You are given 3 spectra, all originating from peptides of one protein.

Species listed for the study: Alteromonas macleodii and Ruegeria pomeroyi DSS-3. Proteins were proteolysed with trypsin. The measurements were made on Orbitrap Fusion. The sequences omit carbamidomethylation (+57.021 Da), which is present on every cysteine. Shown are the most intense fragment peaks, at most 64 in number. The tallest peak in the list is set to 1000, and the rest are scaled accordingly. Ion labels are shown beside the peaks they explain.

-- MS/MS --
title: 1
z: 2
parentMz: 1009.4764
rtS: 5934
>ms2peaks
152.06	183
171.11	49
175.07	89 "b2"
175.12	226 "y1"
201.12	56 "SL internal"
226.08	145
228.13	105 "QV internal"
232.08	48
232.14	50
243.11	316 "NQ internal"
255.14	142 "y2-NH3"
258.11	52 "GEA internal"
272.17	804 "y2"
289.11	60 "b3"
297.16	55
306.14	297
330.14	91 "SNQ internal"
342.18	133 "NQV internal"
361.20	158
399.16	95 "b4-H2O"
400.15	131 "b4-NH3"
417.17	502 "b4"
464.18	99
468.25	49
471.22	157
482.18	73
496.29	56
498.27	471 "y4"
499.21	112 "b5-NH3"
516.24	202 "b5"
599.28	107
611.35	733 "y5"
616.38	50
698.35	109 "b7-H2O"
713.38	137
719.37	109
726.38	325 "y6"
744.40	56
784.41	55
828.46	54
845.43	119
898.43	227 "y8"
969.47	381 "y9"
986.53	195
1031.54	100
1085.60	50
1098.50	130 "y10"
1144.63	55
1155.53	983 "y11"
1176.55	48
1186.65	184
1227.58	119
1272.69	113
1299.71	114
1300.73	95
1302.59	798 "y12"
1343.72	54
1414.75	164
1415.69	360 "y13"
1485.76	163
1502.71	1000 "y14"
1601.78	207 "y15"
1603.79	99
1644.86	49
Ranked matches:
  SSNQVSLFGEAGDDLPEPR (near certain)

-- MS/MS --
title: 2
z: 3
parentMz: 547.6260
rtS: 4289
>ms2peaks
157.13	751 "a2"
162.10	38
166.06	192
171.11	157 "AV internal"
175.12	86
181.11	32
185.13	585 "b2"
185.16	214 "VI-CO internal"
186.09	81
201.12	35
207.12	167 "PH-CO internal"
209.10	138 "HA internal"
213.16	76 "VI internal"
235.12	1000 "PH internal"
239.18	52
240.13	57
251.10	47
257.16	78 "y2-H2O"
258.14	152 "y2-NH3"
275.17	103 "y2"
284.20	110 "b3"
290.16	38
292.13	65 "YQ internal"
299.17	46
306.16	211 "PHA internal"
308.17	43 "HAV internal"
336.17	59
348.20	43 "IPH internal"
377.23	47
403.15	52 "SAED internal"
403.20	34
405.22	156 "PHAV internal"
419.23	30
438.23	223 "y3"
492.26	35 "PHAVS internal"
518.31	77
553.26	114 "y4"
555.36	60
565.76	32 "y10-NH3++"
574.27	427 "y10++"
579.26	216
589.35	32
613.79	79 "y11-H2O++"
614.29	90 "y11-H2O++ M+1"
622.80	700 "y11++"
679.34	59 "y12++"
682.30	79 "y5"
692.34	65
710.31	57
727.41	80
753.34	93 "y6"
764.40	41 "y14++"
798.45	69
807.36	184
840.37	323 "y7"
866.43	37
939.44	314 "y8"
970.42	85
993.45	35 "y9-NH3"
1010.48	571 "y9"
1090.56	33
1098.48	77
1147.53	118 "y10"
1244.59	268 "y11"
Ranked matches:
  LAVIPHAVSAEDYQK (near certain)

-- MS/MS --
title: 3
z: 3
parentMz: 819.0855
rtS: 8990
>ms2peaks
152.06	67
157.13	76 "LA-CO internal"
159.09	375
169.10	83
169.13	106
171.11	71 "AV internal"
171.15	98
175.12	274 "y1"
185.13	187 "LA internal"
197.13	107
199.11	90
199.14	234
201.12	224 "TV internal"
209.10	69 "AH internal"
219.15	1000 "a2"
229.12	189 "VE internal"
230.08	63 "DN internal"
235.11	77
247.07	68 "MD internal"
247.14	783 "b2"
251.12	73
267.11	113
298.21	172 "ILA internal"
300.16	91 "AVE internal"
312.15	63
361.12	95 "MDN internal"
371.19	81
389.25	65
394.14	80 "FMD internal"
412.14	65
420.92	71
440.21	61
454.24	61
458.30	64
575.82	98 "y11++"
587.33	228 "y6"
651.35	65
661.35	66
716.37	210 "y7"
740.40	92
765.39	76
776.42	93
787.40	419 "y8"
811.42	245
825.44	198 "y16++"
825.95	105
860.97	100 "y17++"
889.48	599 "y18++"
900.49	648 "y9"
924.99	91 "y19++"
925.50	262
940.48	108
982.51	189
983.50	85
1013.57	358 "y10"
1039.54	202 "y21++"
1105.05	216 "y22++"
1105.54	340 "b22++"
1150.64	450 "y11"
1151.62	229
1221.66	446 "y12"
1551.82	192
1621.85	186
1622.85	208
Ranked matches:
  VFMDNAGAVETVAHILAEAAQAAR (near certain)

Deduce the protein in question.
DNA polymerase III subunit alpha (dnaE, Q5LVP4, Ruegeria pomeroyi).

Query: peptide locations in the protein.
LAVIPHAVSAEDYQK (311-325), SSNQVSLFGEAGDDLPEPR (947-965), VFMDNAGAVETVAHILAEAAQAAR (1114-1137).

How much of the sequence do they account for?
Coverage by residue: 58 of 1187 (5%).